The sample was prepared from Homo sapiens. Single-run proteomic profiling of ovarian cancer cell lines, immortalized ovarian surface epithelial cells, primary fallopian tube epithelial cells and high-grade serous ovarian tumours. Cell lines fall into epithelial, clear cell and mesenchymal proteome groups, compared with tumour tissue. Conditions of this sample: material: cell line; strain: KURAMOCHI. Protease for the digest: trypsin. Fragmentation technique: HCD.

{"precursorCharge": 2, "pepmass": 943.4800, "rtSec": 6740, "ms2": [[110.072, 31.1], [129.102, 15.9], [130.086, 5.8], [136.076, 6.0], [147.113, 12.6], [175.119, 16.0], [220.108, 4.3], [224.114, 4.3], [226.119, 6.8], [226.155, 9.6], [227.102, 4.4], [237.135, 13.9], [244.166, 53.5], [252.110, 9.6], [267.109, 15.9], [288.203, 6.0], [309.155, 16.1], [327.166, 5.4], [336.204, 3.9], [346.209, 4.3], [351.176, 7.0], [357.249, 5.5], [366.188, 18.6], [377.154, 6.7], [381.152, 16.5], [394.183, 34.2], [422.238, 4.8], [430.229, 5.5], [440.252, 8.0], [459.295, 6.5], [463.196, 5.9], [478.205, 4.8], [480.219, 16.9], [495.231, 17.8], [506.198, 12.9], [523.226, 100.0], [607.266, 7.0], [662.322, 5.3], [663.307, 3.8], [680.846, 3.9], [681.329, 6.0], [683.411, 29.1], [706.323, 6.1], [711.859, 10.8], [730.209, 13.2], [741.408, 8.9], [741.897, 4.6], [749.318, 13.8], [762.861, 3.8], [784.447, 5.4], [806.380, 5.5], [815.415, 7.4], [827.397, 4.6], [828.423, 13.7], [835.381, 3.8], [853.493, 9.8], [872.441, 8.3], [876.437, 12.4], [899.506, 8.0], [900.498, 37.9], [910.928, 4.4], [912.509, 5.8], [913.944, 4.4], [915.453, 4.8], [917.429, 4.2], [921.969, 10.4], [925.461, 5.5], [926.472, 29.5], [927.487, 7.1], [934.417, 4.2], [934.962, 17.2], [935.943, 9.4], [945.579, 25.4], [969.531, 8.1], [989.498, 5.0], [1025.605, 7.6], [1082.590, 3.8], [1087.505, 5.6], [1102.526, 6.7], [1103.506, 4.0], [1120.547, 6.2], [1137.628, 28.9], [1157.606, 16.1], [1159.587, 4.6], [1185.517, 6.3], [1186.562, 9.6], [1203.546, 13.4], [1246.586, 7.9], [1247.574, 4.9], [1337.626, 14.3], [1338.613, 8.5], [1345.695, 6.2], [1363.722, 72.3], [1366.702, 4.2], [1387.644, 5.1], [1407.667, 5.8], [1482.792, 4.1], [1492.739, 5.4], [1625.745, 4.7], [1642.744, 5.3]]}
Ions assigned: imm(H) (110.072), y1-18 (129.102), y1-17 (130.086), y1 (147.113), int(NH-28) (224.114), int(PAG) (226.119), y2-18 (226.155), int(EP) (227.102), y2 (244.166), int(NH) (252.110), int(HE) (267.109), int(GATP) (327.166), y3 (357.249), a3 (366.188), b3-17 (377.154), int(NHE) (381.152), b3 (394.183), int(PGATL) (440.252), int(NHEP) (478.205), a4 (495.231), b4-17 (506.198), b4 (523.226), y7 (683.411), b15-17(2+) (706.323), b6 (749.318), y8 (784.447), y17(2+) (815.415), y18(2+) (872.441), y10 (912.509), b8 (917.429), parent-17(2+) (934.962), y11 (969.531), y13 (1137.628), b12-18 (1185.517), b12 (1203.546), y15-18 (1345.695), y15 (1363.722), y16 (1492.739), b17-17 (1625.745)
Ranked matches:
- (+43.01)-VNHEPEPAGGATPGATLPK (secure)
Mods: carbamylation on the N-terminus; Formula: C81H128N24O28; Theoretical neutral mass: 1884.9330 Da; Mass error: +6.6 ppm; Intensity explained: 56%; Protein match: Myc box-dependent-interacting protein 1 (BIN1, O00499); Location: 312-330; Stretches of unproven order: P5-E6, P7-A8, G10-A11, P13-T16